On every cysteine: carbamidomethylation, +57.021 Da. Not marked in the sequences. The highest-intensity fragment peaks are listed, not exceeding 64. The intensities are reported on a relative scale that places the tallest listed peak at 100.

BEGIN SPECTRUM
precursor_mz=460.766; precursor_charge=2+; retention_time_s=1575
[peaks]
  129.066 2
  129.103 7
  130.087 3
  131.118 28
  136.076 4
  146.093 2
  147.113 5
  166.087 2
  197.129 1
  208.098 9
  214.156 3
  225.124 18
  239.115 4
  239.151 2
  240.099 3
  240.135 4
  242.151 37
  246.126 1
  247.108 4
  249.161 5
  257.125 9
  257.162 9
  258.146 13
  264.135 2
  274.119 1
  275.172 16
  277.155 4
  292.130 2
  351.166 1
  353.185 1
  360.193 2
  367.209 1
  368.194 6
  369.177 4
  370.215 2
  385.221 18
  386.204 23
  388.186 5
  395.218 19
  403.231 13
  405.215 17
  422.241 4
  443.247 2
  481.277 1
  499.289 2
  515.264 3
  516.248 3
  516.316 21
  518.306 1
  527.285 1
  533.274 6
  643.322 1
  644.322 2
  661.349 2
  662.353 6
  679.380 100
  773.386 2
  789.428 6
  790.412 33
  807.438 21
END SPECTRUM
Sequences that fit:
#1 IQYLQQK - 99%
Modified residues: none
Chemical formula: C42H69N11O12
Calculated mass: 919.5127 Da
Matched intensity: 76%
Backbone bonds with an ion: 6 of 6
Order not shown by the fragments: none
Assigned peaks:
679.380: y5
242.151: b2
790.412: y6-NH3
386.204: y3-NH3
516.316: y4
807.438: y6
225.124: b2-NH3
385.221: y3-H2O
405.215: b3
275.172: y2
258.146: y2-NH3
403.231: y3
257.125: int QQ
257.162: y2-H2O
129.103: y1-H2O
662.353: y5-NH3
533.274: int QYLQ
249.161: int YL-CO
388.186: b3-NH3
147.113: y1
277.155: int YL
136.076: imm Y
214.156: a2
130.087: y1-NH3
499.289: y4-NH3
292.130: int QY
264.135: int QY-CO

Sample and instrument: The sample derives from Homo sapiens. The protein sample was treated with trypsin for digestion. Fragmentation type: HCD.